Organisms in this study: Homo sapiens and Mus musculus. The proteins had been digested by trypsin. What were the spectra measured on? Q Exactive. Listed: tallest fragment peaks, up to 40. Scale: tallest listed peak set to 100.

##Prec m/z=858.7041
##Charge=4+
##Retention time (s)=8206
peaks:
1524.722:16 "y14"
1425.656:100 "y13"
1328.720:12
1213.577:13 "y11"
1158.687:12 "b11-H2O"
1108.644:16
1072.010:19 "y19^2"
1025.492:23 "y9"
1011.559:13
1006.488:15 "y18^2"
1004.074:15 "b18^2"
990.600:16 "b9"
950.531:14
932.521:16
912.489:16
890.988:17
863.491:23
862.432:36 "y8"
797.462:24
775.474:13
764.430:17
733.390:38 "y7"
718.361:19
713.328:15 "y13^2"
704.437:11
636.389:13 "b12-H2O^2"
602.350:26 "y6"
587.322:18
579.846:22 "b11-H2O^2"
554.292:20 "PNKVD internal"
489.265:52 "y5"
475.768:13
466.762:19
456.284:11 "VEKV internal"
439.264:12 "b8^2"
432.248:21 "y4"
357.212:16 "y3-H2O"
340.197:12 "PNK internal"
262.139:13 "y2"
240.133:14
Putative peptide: ILPNKVDPLVSLMMVEKVPDSTYEMIGGLDK (prob. 90%)
Monoisotopic mass: 3430.7802 Da; Backbone bonds with an ion: 14 of 30; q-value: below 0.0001; Order taken from the database: I1-P8, V10-L12, M14-K17, P19-D20, S21-T22, G28-L29, D30-K31